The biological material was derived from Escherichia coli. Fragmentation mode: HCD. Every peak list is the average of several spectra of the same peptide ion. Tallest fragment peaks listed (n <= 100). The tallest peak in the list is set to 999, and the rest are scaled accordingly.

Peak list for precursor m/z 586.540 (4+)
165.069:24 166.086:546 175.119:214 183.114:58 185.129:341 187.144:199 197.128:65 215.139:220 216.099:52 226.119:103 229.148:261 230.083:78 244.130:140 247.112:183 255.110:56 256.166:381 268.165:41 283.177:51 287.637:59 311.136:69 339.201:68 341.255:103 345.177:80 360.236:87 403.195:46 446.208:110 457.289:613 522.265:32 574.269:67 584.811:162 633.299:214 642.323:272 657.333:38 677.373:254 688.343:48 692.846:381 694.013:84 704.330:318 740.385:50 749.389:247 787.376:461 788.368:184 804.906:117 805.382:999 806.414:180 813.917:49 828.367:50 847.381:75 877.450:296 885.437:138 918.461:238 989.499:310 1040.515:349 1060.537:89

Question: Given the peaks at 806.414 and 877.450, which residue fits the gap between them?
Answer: Gap of 71.036 observed, consistent with residue mass 71.037 for alanine (A).

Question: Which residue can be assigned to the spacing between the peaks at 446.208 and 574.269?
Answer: Spacing 128.061 -> glutamine (Q), residue mass 128.059.

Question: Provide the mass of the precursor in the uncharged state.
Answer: It comes to 2342.131 Da, via (m/z − 1.00728) × 4.

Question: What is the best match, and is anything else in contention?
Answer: VM(+15.99)QAQGSQLTN(+0.98)KYAEGYPGKR
Confidence in the match: 99%

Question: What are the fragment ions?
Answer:
| m/z | ion |
|---|---|
| 175.119 | y1 |
| 183.114 | b2-CH4SO |
| 187.144 | int LT-CO |
| 197.128 | int LT-H2O |
| 215.139 | int LT |
| 216.099 | int SQ |
| 229.148 | y4²⁺ |
| 244.130 | int N(+0.98)K |
| 247.112 | b2 |
| 283.177 | int PGK |
| 345.177 | int TN(+0.98)K |
| 360.236 | y3 |
| 446.208 | b4 |
| 457.289 | y4 |
| 574.269 | b5 |
| 584.811 | y10²⁺ |
| 642.323 | y11²⁺ |
| 677.373 | y6 |
| 692.846 | y12²⁺ |
| 740.385 | y13-H2O²⁺ |
| 749.389 | y13²⁺ |
| 804.906 | y14-NH3²⁺ |
| 806.414 | y7 |
| 828.367 | b8-H2O |
| 877.450 | y8 |
| 885.437 | y16²⁺ |
| 1040.515 | y9 |

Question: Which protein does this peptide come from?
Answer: Serine hydroxymethyltransferase (glyA, P0A825), residues 43 to 63.

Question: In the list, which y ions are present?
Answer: y1, y3, y4, y6, y7, y8, y9, y10, y11, y12, y13 and y16.